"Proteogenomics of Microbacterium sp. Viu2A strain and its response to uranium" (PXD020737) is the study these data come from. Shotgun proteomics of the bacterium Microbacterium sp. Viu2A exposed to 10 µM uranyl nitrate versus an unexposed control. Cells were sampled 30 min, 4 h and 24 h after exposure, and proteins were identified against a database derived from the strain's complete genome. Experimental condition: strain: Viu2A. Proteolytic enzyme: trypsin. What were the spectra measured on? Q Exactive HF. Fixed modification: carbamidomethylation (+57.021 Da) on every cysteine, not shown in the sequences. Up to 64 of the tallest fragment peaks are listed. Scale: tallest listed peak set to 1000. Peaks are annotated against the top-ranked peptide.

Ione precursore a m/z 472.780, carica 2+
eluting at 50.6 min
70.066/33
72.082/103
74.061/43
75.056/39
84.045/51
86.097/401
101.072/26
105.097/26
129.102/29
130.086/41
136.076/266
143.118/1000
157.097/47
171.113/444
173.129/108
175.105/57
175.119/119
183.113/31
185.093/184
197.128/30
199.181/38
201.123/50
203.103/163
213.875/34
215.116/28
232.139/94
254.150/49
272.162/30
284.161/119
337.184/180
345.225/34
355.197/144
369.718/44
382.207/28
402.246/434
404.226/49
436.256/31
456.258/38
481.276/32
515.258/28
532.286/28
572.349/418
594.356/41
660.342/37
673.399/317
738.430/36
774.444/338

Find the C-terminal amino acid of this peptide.
R, arginine.

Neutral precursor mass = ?
943.545 Da, calculated as (m/z − 1.00728) × 2.

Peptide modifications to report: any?
Modifications to report: none.

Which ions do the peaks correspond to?
72.08 imm. V, 74.06 imm. T, 86.10 imm. L/I, 143.12 a2, 171.11 b2, 173.13 internal TV-CO, 175.12 y1, 183.11 internal TV-H2O, 185.09 internal TT-H2O, 201.12 internal TV, 203.10 internal TT, 215.12 y2-NH3, 232.14 y2, 254.15 b3-H2O, 272.16 b3, 345.23 y3, 355.20 b4-H2O, 402.25 y4, 456.26 y5-NH3, 572.35 y6, 673.40 y7, 774.44 y8

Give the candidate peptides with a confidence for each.
1. GITTVAGLGR	confident, 99%
Looks chimeric with: VPVNALYGAQTQR (3+), giving 197.13 b2, 404.23 y3, 481.28 b5, 532.29 y4, 660.34 y6